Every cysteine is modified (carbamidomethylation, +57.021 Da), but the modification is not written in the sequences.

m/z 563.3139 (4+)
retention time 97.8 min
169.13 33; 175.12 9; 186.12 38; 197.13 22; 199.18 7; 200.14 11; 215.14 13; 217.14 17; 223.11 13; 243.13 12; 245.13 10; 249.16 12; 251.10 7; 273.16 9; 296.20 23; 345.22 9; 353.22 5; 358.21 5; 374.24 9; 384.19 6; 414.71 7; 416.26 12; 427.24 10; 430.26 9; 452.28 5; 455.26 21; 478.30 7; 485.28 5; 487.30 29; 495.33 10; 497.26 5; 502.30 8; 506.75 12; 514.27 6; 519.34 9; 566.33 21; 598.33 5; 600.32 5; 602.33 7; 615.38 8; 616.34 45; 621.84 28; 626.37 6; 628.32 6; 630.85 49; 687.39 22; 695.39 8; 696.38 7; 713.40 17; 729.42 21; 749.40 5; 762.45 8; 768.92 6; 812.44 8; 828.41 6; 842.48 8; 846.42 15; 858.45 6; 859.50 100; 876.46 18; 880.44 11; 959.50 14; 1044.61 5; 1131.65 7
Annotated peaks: no ion series assigned
Peptide call: unassigned
Measured neutral mass: 2249.226 Da

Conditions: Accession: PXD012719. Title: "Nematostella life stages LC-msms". The sample is from Nematostella vectensis. Digestion of the proteins employed trypsin. For these measurements the instrument was Q Exactive and fragmentation was done by HCD.